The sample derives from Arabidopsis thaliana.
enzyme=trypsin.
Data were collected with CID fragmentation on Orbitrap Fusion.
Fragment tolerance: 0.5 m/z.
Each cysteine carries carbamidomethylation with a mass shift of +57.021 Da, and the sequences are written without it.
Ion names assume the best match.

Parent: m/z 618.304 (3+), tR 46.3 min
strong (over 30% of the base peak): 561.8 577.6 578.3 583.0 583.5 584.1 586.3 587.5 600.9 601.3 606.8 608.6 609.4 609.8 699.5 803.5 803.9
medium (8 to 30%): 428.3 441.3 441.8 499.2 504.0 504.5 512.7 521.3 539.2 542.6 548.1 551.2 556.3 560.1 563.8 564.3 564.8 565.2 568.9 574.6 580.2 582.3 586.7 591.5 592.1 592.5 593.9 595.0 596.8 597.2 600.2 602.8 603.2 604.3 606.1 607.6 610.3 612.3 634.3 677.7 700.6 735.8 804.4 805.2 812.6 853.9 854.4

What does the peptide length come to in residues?
Residue count: 16.

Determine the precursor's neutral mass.
The value is 1851.890 Da, the product of (m/z − 1.00728) and 3.

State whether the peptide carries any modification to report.
None to report.

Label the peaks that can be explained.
{"y6": 586.3, "y7": 699.5, "y14++": 803.9, "b9++": 577.6, "y7 isotope": 700.6, "b10++": 634.3, "b8++": 521.3, "b7++": 441.3, "b15++": 853.9, "y8": 812.6, "y5": 499.2, "y4": 428.3}

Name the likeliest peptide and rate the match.
SCFEDNKCLISAPALK
Estimated confidence: secure, 99%
Not ruled out: none found

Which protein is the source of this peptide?
Cytosolic Fe-S cluster assembly factor NBP35 (NBP35, Q8H1Q2), residues 321 to 336.

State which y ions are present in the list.
y4, y5, y6, y7, y8 and y14.

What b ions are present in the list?
b7, b8, b9, b10 and b15.